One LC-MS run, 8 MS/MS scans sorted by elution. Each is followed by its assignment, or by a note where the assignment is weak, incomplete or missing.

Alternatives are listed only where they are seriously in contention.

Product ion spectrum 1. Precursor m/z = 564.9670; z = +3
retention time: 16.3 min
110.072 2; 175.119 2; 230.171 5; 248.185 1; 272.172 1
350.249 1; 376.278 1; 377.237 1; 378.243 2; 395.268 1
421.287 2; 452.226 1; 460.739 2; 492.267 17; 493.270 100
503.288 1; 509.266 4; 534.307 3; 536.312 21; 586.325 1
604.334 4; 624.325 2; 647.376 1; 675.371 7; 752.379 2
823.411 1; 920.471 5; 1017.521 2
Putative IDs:
1. (tmt)-LC(cam)TAPPAQSQHPR at M+1	0.99
Formula: C69[13C]4H119N22[15N]O21S; Calculated monoisotopic mass: 1690.8776 Da; Observed mass: 1691.879 Da (M+1 peak)
Fragment matches:
110.072: imm(H)
175.119: y1
230.171: tag ion
272.172: y2
452.226: y8-NH3^2
460.739: y8^2
503.288: b2
509.266: y9^2
586.325: b3-H2O
604.334: b3
624.325: y5
647.376: a4
675.371: b4
752.379: y6
823.411: y7
920.471: y8
1017.521: y9

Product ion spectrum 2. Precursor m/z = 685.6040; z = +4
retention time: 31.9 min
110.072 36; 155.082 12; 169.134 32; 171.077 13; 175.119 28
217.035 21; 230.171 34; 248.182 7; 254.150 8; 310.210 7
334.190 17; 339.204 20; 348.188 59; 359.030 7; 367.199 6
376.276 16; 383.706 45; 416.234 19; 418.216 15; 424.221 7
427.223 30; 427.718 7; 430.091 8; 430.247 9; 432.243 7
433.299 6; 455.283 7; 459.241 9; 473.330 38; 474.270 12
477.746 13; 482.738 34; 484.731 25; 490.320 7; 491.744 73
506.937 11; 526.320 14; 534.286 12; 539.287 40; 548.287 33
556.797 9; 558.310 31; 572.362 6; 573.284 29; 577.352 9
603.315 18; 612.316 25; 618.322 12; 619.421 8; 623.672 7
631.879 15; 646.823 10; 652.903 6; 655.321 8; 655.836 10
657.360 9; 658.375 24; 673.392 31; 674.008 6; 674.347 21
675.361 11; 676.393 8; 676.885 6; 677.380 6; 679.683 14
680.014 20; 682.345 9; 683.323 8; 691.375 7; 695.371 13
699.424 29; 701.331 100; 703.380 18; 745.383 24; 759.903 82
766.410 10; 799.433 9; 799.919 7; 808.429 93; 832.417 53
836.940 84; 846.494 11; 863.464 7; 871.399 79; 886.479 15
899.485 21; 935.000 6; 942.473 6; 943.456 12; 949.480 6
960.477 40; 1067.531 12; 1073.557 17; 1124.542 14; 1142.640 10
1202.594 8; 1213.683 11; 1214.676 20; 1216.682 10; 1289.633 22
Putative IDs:
1. (tmt)-GEP(ox)GDP(ox)GPVGPP(ox)GLSIGDEDSK(tmt)R	0.70
Observed mass: 2738.387 Da
Fragment matches:
175.119: y1
230.171: tag ion
254.150: internal GPV
310.210: y3^2
367.199: internal P(ox)GPV
416.234: b2
424.221: internal P(ox)GPVG
432.243: y5^2
506.937: y12^3
539.287: y13^3
618.322: y9^2
623.672: y16^3
683.323: b5-H2O
701.331: b5
703.380: y11^2
759.903: y12^2
799.919: y13-NH3^2
808.429: y13^2
836.940: y14^2
871.399: b7
886.479: y15^2
935.000: y16^2
1067.531: b9
1124.542: b10

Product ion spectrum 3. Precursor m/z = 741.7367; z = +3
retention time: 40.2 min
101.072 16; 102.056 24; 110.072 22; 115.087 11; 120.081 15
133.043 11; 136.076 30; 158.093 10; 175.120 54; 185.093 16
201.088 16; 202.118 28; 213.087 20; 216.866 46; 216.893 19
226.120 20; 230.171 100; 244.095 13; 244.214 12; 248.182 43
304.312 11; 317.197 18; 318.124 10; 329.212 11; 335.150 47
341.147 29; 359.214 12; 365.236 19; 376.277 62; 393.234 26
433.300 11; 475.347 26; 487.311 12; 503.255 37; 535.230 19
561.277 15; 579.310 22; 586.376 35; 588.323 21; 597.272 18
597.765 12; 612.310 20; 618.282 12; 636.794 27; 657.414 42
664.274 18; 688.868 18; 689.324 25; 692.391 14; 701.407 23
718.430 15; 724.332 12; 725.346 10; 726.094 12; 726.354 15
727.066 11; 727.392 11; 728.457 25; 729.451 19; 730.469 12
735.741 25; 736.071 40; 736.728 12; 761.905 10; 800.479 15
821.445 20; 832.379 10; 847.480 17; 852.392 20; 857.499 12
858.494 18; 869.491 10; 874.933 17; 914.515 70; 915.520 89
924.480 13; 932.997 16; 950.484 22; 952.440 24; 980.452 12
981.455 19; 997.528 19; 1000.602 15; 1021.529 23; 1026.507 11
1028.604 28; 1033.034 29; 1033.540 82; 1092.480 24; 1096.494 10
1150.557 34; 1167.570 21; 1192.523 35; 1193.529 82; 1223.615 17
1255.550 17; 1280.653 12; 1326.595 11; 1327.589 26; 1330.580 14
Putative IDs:
1. (tmt)-ETQIVSLPQEENEVK(tmt) + a sodium ion in place of a proton (+21.982 Da) (site open)	0.90
Observed mass: 2222.188 Da
Fragment matches:
101.072: imm(Q)
102.056: imm(E)
230.171: tag ion
359.214: b1
376.277: y1
475.347: y2
586.376: y3-H2O
588.323: b3
612.310: y8^2
701.407: b4
718.430: y4
735.741: precursor-H2O^3
736.071: precursor-H2O^3 iso1
761.905: y11^2
800.479: b5
847.480: y5
869.491: b6-H2O
924.480: y14-NH3^2
932.997: y14^2
1000.602: b7
1223.615: y8

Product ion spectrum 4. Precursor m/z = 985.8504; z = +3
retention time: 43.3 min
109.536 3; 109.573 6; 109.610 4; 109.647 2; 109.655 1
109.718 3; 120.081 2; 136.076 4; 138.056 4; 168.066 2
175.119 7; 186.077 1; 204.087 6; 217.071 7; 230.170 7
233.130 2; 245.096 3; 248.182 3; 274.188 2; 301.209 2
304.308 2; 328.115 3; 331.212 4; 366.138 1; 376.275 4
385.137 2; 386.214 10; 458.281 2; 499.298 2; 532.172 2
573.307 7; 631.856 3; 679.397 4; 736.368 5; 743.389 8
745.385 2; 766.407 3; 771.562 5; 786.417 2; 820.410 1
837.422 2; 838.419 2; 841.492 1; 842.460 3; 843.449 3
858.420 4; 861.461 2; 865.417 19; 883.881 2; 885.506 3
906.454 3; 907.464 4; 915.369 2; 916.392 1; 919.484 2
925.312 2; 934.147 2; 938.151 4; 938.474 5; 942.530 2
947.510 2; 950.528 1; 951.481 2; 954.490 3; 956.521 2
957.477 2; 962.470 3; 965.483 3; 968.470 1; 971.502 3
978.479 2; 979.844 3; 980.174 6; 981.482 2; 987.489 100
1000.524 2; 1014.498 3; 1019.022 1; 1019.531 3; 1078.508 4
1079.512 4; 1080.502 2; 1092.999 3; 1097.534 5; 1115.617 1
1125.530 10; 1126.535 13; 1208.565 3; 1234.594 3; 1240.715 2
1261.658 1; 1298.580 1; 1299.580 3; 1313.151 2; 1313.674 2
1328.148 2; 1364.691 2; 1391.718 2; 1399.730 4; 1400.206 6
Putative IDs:
1. (tmt)-ALK(tmt)PPC(cam)DLSMQSVEVTGTTEGVR and a sodium ion in place of a proton (+21.982 Da), position not fixed by the fragments	0.40
Observed mass: 2954.529 Da
Fragment matches:
175.119: y1
230.170: tag ion
274.188: y2
301.209: b1
331.212: y3
631.856: b7^2
679.397: b8-H2O^2
771.562: b3
820.410: y8
838.419: y16-H2O^2
861.461: b11^2
919.484: y9
954.490: b13^2
979.844: precursor-H2O^3
980.174: precursor-NH3^3
1019.022: b14^2
1019.531: b14^2 iso1
1092.999: y20^2
1313.151: b20^2
1328.148: y22^2

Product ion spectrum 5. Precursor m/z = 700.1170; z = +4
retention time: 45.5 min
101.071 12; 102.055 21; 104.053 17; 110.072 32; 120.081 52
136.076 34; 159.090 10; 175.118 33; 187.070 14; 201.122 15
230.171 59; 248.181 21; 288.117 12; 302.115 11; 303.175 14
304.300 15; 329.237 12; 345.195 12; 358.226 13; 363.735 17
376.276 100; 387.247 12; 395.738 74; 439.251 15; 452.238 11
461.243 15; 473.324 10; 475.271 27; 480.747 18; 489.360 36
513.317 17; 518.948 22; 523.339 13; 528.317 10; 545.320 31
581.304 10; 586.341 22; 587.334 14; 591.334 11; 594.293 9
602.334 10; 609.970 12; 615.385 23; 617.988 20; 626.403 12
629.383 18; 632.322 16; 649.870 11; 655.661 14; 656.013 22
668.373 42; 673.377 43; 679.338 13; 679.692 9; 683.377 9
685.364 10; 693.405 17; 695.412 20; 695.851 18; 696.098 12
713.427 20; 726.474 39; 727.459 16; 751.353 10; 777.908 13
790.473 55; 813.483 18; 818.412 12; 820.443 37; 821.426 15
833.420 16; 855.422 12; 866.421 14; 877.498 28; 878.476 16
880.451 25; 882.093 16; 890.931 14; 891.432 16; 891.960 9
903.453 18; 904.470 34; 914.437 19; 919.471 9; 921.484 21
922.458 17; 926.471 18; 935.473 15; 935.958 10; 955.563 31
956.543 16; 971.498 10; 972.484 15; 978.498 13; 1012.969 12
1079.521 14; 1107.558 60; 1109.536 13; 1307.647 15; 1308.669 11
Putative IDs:
1. (tmt)-DK(tmt)APGQLEC(cam)ETAIAALNSC(cam)LR with a sodium ion in place of a proton (+21.982 Da); the site is not settled	0.40
Observed mass: 2796.439 Da
Fragment matches:
101.071: imm(Q)
102.055: imm(E)
175.118: y1
230.171: tag ion
345.195: b1
387.247: b3^2
528.317: b6^2
695.851: precursor-NH3^4
696.098: precursor-NH3^4 iso1
818.412: y20^3
833.420: y7
855.422: b11^2
890.931: b12^2
891.432: b12^2 iso1
904.470: y8
1012.969: y18^2

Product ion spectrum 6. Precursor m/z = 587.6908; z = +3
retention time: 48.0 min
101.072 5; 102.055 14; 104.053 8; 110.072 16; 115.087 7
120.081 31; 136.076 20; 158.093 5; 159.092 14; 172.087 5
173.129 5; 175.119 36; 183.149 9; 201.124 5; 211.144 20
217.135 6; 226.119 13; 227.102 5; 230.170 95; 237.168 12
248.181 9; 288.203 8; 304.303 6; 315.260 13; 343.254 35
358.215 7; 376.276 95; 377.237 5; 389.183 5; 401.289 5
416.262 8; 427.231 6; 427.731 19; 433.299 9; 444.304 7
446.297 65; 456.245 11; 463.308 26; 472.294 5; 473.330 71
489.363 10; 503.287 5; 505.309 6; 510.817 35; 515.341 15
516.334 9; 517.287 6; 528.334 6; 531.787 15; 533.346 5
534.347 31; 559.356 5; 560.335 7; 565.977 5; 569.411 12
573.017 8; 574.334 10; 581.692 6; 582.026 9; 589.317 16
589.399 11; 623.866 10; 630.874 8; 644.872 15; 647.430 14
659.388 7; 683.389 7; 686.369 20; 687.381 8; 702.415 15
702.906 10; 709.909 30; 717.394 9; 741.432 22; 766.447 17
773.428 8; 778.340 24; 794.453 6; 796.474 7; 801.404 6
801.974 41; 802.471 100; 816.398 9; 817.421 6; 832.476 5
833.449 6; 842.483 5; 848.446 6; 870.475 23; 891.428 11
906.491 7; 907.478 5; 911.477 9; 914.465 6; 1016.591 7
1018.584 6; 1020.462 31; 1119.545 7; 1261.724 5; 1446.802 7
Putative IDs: no reliable match
Observed mass: 1760.051 Da

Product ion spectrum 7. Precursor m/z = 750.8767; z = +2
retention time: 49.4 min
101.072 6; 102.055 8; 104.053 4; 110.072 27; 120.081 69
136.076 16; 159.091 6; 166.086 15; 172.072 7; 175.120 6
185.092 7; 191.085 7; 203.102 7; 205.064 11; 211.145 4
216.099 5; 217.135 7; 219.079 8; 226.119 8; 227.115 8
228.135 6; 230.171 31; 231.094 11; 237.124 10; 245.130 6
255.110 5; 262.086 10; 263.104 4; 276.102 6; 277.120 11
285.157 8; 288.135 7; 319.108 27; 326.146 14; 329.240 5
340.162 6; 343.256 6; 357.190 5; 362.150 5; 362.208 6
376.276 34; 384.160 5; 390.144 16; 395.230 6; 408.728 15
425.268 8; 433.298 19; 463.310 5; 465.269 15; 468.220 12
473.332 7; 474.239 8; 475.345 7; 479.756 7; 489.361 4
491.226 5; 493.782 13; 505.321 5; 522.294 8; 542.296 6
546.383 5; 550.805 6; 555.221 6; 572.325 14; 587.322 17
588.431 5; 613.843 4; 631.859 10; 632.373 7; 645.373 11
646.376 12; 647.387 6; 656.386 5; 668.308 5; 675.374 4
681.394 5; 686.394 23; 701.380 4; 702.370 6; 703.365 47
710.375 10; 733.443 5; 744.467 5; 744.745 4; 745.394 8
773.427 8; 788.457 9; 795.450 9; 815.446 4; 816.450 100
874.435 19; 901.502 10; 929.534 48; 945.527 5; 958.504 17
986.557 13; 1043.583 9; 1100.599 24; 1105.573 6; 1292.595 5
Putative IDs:
1. (tmt)-EDLVSQGFTEF	0.85
Formula: C65[13C]4H102N13[15N]O23; Calculated monoisotopic mass: 1499.7347 Da; Observed mass: 1499.739 Da
Fragment matches:
101.072: imm(Q)
102.055: imm(E)
120.081: imm(F)
166.086: y1
230.171: tag ion
277.120: y2-H2O
474.239: b2
587.322: b3
686.394: b4
773.427: b5
958.504: b7
1105.573: b8

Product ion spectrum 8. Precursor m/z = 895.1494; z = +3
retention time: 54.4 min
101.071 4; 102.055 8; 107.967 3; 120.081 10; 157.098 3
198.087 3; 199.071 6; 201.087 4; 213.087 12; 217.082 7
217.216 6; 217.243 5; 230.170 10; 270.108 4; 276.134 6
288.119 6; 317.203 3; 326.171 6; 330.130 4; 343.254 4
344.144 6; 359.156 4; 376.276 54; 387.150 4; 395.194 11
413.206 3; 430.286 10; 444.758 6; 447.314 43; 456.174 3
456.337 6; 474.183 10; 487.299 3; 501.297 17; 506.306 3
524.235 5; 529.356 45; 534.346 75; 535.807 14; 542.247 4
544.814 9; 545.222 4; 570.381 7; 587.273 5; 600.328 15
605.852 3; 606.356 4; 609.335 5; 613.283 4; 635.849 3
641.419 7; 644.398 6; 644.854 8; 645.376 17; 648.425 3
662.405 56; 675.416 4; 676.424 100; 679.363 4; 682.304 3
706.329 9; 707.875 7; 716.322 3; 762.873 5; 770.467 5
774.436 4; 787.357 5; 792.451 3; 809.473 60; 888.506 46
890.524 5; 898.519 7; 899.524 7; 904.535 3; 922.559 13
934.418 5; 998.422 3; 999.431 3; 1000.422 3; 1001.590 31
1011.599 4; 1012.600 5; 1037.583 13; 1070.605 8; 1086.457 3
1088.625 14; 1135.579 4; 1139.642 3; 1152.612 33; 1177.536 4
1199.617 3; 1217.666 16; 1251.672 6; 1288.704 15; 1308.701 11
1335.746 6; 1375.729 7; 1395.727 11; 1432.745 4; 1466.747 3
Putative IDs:
1. (tmt)-SLVFPDLSEASGVDDLFQSAK(tmt)	0.99
Formula: C115[13C]8H193N25[15N]2O39; Calculated monoisotopic mass: 2682.4158 Da; Observed mass: 2682.426 Da
Fragment matches:
101.071: imm(Q)
102.055: imm(E)
120.081: imm(F)
157.098: internal GV
199.071: internal SE-H2O
201.087: internal EA
213.087: internal PD
217.082: internal SE
230.170: tag ion
270.108: internal SEA-H2O
276.134: internal FQ
288.119: internal SEA
317.203: b1
326.171: internal PDL
330.130: internal VDD
344.144: internal DDL
359.156: internal SGVD
376.276: y1
387.150: internal GVDD
413.206: internal PDLS
430.286: b2
447.314: y2
529.356: b3
534.346: y3
542.247: internal PDLSE
613.283: internal PDLSEA
644.398: y4-H2O
645.376: y4-NH3
648.425: a4
662.405: y4
676.424: b4
792.451: y5-NH3
809.473: y5
888.506: b6
922.559: y6
1001.590: b7
1037.583: y7
1070.605: b8-H2O
1088.625: b8
1135.579: y8-NH3
1152.612: y8
1217.666: b9
1251.672: y9
1288.704: b10
1308.701: y10
1375.729: b11
1395.727: y11
1432.745: b12

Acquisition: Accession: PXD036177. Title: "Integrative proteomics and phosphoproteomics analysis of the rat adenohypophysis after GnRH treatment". Sampled organism(s): Rattus norvegicus. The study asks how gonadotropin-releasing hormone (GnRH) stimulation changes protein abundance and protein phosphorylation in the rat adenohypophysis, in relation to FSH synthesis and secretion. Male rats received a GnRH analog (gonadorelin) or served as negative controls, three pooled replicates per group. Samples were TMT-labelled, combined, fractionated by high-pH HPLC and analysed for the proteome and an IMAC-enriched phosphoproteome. Experimental condition: material: adenohypophysis; multiplexed conditions: negative control and GnRH (gonadorelin) treated. The enzyme used for digestion was trypsin. Fragmentation was carried out by HCD, with Q Exactive HF as the instrument.